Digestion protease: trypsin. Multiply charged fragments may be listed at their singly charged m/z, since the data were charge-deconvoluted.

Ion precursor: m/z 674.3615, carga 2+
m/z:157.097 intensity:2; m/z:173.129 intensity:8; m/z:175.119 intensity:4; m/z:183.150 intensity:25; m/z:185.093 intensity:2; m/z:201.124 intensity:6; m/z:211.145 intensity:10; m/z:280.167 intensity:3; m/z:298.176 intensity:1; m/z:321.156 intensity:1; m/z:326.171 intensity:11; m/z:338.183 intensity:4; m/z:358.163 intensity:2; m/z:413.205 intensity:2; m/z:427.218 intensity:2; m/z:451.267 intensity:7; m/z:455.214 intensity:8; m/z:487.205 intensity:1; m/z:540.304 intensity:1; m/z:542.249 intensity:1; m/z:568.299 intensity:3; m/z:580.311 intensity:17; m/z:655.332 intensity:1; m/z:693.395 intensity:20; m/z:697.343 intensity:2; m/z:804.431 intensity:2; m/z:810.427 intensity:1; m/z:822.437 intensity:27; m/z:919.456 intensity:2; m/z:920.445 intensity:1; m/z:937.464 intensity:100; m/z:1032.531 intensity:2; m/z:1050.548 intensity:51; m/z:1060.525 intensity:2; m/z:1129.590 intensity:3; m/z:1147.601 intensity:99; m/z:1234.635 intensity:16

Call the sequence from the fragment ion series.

From precursor m/z 674.3615 and charge 2+, the neutral mass comes to 1346.708 Da.

y ions: C-terminus first, starting mass water plus a proton (19.018):
y1 175.119: +156.101 = R
y2 338.183: +163.064 = Y
y3 451.267: +113.084 = L/I
y4 580.311: +129.044 = E
y5 693.395: +113.084 = L/I
y6 822.437: +129.042 = E
y7 937.464: +115.027 = D
y8 1050.548: +113.084 = L/I
y9 1147.601: +97.053 = P
y10 1234.635: +87.034 = S
Gap from the last y ion to MH+: 113.08 = L/I

b series read N-terminus first; origin at a proton (1.007):
b2 201.124: +200.117 = a mass that would fit L/I + S, or T + V
b3 298.176: +97.052 = P
b? 655.332: +357.156 = a gap, not read here

Result: ISPLDEIEIYR, 1346.708 Da (calculated). The masses do not tell L from I, so that choice is not read from the ladders.

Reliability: very high, 99%
Interpreted peaks: {"y1": 175.119, "y2": 338.183, "y3": 451.267, "y4": 580.311, "y5": 693.395, "y6": 822.437, "y7": 937.464, "y8": 1050.548, "y9": 1147.601, "y10": 1234.635, "b2": 201.124, "b3": 298.176, "b6": 655.332, "y2-NH3": 321.156, "y6-H2O": 804.431, "y7-H2O": 919.456, "y7-NH3": 920.445, "y8-H2O": 1032.531, "y9-H2O": 1129.590, "b3-H2O": 280.167, "a2": 173.129, "internal-SP-CO": 157.097, "internal-PL-CO": 183.150, "internal-SP": 185.093, "internal-PL": 211.145, "internal-PLD": 326.171, "internal-LDE": 358.163, "internal-SPLD": 413.205, "internal-PLDE": 455.214, "internal-DEIE": 487.205, "internal-PLDEI": 568.299, "internal-PLDEIE": 697.343}